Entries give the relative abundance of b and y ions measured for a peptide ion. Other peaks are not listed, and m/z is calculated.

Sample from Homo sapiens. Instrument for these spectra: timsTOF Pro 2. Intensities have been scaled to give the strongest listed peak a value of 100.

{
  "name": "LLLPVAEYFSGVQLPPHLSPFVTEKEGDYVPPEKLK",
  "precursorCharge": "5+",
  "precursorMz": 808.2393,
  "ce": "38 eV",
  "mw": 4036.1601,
  "mz_values": [988.056,1274.663,356.224,711.440,614.387,227.175,988.522,1153.633,766.404,1145.620,536.381,1032.038,1088.599,607.418,1205.636,1254.163,1088.580,1190.646,899.524,701.882,866.462,973.572,340.259,388.292,736.460,1046.592,1080.099],
  "intensity_values": [100,98,93,91,84,72,72,72,65,63,56,53,40,39,39,39,35,25,23,21,19,19,18,18,18,18,18],
  "assignment": ["b18^2","y11","y6^2","y6","y5","b2","y17^2","b21^2","y13^2","y10","b5","y18^2","y9","b6","y21^2","y22^2","y19^2","b11","b8","y12^2","y15^2","y8","b3","y3","b7","b9","b20^2"]
}

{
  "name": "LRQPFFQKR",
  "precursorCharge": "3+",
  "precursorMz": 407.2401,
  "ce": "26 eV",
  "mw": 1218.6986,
  "mz_values": [398.251,578.341,431.272,303.214,495.304,363.208,270.192,642.372,411.735,725.409,917.499],
  "intensity_values": [100,57,42,36,25,23,22,16,12,10,5],
  "assignment": ["b3","y4","y3","y2","b4","y5^2","b2","b5","y6^2","y5","b7"]
}

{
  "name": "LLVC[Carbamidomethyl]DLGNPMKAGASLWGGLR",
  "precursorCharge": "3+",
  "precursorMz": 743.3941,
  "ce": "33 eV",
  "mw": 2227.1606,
  "mz_values": [951.969,1001.503,227.175,672.366,1440.734,1113.543,814.440,757.898,1115.632,885.450,494.272,788.441,859.478,871.954,987.537,558.320,486.274,916.500,402.246,771.407,820.929,326.244,701.409,656.841,1058.046,588.325,714.385,729.388],
  "intensity_values": [100,48,44,38,38,37,37,33,33,30,30,26,26,25,22,18,16,16,16,15,14,13,13,13,7,6,6,6],
  "assignment": ["y18^2","y19^2","b2","y13^2","b14","b10","y16^2","y15^2","y11","b8","y10^2","y7","y8","y17^2","y10","y11^2","b4","y9","y4","b7","b16^2","b3","y6","b12^2","y20^2","y5","b6","y14^2"]
}

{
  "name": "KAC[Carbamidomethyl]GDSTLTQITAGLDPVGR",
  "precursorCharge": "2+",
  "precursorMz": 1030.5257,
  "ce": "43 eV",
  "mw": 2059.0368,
  "mz_values": [428.262,1632.790,532.218,417.191,619.250,1227.669,656.373],
  "intensity_values": [100,41,38,33,33,21,15],
  "assignment": ["y4","b16","b5","b4","b6","y12","y6"]
}

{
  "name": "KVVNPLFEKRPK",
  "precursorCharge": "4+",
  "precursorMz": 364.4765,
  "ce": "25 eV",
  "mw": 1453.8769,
  "mz_values": [441.282,528.362,459.282,400.267,804.473,614.364,657.404],
  "intensity_values": [100,74,67,66,29,26,11],
  "assignment": ["b4","y4","y7^2","y3","y6","y10^2","y5"]
}

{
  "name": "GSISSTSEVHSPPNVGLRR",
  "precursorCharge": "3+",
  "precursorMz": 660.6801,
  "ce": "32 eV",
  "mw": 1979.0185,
  "mz_values": [861.948,406.248,774.916,498.291,585.275,454.775,680.876,918.490,345.177,258.145,616.355,818.432,724.392,566.820,740.357],
  "intensity_values": [100,37,31,30,26,25,22,21,21,15,15,12,7,6,6],
  "assignment": ["y16^2","y7^2","y14^2","y9^2","b12^2","y8^2","y12^2","y17^2","b4","b3","y11^2","y15^2","y13^2","y10^2","b15^2"]
}

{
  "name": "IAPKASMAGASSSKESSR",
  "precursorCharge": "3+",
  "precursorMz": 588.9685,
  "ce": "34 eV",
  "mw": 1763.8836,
  "mz_values": [533.760,938.454,498.241,693.353,742.362,469.731,985.514,642.796,678.315,606.321,790.888,867.417,995.475,347.180,1284.585,1066.512,580.292,390.696,478.226,644.340,780.385],
  "intensity_values": [100,97,80,77,76,74,65,61,58,54,53,50,36,34,31,30,27,16,14,14,14],
  "assignment": ["y11^2","y9","y10^2","y6","y15^2","y9^2","b11","y13^2","y14^2","y5","y16^2","y8","y10","y6^2","y13","y11","b13^2","y7^2","y4","b14^2","y7"]
}

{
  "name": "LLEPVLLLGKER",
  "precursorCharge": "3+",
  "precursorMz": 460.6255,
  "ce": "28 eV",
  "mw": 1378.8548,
  "mz_values": [602.362,489.278,358.227,414.769,927.599,432.257,356.218,512.829,828.530,715.446,453.271,1024.651,603.379],
  "intensity_values": [100,83,73,71,70,65,54,49,48,43,29,25,12],
  "assignment": ["y5","y4","y6^2","y7^2","y8","y3","b3","y9^2","y7","y6","b4","y9","b11^2"]
}

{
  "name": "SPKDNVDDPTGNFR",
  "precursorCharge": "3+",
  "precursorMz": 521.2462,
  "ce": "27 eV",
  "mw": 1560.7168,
  "mz_values": [594.299,346.180,493.252,313.187,542.257,1020.474,436.230,322.187,428.214,641.325,756.352,691.352,403.693,871.379,806.379,689.323,921.406],
  "intensity_values": [100,57,54,46,46,45,40,34,22,22,22,21,21,21,20,10,10],
  "assignment": ["y5","y6^2","y4","b3","b5","y9","y3","y2","b4","b6","b7","y6","y7^2","b8","y7","y12^2","y8"]
}